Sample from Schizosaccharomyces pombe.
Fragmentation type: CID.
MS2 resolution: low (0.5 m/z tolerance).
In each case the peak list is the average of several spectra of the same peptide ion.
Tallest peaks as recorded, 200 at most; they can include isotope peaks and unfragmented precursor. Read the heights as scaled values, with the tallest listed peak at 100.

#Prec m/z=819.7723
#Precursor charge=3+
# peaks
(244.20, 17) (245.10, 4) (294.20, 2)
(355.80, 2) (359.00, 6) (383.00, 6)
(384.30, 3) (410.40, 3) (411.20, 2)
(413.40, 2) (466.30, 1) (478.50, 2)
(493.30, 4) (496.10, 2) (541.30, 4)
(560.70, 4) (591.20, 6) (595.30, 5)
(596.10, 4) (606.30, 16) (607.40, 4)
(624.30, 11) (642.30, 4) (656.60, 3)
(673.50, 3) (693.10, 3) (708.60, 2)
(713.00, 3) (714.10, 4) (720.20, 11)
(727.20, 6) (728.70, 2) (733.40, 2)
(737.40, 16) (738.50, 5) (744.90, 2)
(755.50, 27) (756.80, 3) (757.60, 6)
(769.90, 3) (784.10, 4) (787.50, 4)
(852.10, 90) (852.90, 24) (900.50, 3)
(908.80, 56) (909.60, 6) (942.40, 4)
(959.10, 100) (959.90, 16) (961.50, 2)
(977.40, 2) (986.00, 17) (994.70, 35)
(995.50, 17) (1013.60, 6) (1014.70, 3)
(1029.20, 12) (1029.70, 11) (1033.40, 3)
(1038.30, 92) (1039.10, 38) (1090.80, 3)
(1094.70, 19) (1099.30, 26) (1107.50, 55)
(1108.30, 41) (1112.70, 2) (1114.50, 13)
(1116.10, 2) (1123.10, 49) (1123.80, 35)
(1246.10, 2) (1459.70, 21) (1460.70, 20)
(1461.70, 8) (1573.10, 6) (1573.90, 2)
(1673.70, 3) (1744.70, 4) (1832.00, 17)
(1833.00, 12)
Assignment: LVGLSATLPNYTDVASFLHVDPK - very strong
Modifications: none; Monoisotopic mass: 2456.2951 Da; Explained intensity: 60%; Protein match: Pre-mRNA-splicing factor brr2 (brr2, Q9UT24); Position in protein: 687-709
Annotation: y(2)+ (244.20); b(6)+ (541.30); y(5)+ (595.30); y(16)+++ (606.30); b(7)-H2O+ (624.30); b(7)+ (642.30); b(13)++ (673.50); b(14)-H2O++ (714.10); b(8)-H2O+ or y(13)-H2O++ (737.40); b(8)+ (755.50); y(15)++ (852.10); y(16)++ (908.80); y(8)+ (942.40); y(17)++ (959.10); y(18)-NH3++ or y(18)-H2O++ (986.00); y(18)++ (994.70); y(9)+ (1013.60); y(9)+ iso1 (1014.70); y(19)-H2O++ (1029.20); y(19)++ (1038.30); y(20)++ or y(10)-H2O+ (1094.70); b(21)++ (1107.50); y(21)-H2O++ or y(21)-NH3++ (1114.50); y(21)++ (1123.10)